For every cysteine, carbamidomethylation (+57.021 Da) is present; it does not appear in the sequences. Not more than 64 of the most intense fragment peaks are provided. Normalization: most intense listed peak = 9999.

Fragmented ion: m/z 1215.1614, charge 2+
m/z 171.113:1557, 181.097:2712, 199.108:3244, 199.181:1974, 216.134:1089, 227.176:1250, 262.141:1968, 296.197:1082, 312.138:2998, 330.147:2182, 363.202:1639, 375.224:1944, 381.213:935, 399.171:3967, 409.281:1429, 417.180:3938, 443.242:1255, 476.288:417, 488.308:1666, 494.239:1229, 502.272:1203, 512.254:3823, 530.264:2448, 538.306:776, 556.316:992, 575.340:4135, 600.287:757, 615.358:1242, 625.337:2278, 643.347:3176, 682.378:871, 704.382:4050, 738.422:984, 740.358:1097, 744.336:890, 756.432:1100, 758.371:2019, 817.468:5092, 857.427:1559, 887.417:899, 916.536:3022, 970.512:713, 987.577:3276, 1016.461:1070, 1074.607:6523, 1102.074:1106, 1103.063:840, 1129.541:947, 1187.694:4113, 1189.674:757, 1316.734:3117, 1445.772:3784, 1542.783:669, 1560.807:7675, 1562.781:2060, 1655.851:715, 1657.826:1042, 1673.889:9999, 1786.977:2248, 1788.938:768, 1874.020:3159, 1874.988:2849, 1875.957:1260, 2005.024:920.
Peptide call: LLPTMSILDEELSAVIESLLDK
Confidence: secure
Lower-ranked matches: none close
Modifications: none; Theoretical neutral mass: 2428.3022 Da; Precursor error: +2.5 ppm; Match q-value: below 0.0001; Protein match: GH25853p (Dmel\CG10132, Q9VIU8)
Annotation: 262.141 y2 | 375.224 y3 | 488.308 y4 | 575.340 y5 | 704.382 y6 | 817.468 y7 | 916.536 y8 | 987.577 y9 | 1074.607 y10 | 1187.694 y11 | 1316.734 y12 | 1445.772 y13 | 1560.807 y14 | 1673.889 y15 | 1786.977 y16 | 1874.020 y17 | 2005.024 y18 | 1102.074 y20++ | 227.176 b2 | 556.316 b5 | 643.347 b6 | 756.432 b7 | 1542.783 y14-H2O | 538.306 b5-H2O | 625.337 b6-H2O | 738.422 b7-H2O | 199.181 a2 | 615.358 a6 | 171.113 int(AV) | 181.097 int(PT-H2O) | 199.108 int(PT) | 312.138 int(PTM-H2O) | 330.147 int(PTM) | 417.180 int(PTMS) | 530.264 int(PTMSI)

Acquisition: Sample from Drosophila melanogaster. Recorded for this sample: material: flight muscle. Digestion protease: trypsin. Mass spectrometer: Q Exactive HF. Fragmentation method: HCD.